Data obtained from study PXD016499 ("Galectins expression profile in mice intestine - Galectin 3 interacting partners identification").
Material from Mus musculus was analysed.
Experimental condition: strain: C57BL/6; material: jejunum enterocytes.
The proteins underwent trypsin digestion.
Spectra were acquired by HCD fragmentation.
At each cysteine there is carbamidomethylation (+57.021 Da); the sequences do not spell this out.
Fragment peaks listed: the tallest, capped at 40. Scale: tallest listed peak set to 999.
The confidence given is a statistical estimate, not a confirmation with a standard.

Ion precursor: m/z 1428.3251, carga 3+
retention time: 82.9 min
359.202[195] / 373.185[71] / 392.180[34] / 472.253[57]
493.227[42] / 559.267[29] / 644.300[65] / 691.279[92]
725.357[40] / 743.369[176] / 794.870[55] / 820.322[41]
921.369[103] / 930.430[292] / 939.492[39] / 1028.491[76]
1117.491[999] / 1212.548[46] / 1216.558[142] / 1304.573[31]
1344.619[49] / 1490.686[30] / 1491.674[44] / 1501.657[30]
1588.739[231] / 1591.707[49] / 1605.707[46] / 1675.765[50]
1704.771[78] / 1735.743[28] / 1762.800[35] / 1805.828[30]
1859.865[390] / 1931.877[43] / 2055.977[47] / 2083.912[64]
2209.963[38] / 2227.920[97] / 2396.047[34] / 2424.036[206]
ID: VEYTPYEEGVHSVDVTYDGSPVPSSPFQVPVTEGCDPSR 0.99
Modifications: only the fixed ones | Molecular formula: C188H276N46O67S | Explained intensity: 82% | Bond coverage: 21 of 38 | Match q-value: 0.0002 | Precursor neutral mass: 4281.953 Da | Residues whose order the peaks leave open: V1-Y3, P5-H11, S12-V13, Y17-D18, G19-S20, P21-V22, P30-V31, G34-D36, P37-R39
Assignments:
y3	359.202
y6	691.279
y7	820.322
y8	921.369
y10	1117.491
y11	1216.558
y12	1344.619
y13	1491.674
y14	1588.739
y14^2+	794.870
y15	1675.765
y16	1762.800
y17	1859.865
y17^2+	930.430
y19	2055.977
y19^2+	1028.491
b3	392.180
b4	493.227
b11	1304.573
b13	1490.686
b14	1605.707
b15	1704.771
b16	1805.828
b18	2083.912
b22^2+	1212.548
b20-H2O	2209.963
internal PFQ	373.185
internal PFQV	472.253
internal PSSPFQ	644.300